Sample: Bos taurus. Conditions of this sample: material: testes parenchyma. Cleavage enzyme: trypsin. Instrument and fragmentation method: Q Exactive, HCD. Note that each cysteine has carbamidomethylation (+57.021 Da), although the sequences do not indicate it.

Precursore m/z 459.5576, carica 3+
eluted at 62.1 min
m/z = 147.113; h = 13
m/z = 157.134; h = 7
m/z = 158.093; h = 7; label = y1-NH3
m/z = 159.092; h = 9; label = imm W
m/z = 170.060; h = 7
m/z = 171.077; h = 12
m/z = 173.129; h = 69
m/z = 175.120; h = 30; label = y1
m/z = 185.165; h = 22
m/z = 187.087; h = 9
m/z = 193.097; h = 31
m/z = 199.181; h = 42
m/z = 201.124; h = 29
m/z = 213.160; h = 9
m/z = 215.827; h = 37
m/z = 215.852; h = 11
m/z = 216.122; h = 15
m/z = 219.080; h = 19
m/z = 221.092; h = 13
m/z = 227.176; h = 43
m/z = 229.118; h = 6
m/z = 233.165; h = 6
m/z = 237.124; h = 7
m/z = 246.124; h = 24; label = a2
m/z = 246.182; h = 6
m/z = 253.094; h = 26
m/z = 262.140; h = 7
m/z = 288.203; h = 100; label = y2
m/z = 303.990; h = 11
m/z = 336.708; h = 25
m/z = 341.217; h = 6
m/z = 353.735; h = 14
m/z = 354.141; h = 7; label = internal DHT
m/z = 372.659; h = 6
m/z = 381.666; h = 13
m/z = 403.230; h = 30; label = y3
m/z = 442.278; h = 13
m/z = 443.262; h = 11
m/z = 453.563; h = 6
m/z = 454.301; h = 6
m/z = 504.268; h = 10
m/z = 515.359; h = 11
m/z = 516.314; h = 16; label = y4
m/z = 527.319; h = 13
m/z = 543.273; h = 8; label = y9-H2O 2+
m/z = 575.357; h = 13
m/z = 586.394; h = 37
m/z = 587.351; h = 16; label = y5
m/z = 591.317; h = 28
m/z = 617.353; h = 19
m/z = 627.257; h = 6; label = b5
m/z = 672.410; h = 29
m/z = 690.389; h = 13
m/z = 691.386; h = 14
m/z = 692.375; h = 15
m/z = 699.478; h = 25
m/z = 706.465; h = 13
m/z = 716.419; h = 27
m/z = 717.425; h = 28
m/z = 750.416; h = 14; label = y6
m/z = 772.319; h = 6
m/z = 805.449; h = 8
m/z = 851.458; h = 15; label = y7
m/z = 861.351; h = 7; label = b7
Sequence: SWDHTYALDIR
Confidence: secure
Calculated monoisotopic mass: 1375.6521 Da | Mass error: -0.8 ppm | Bond coverage: 7 of 10 | Species: Bos taurus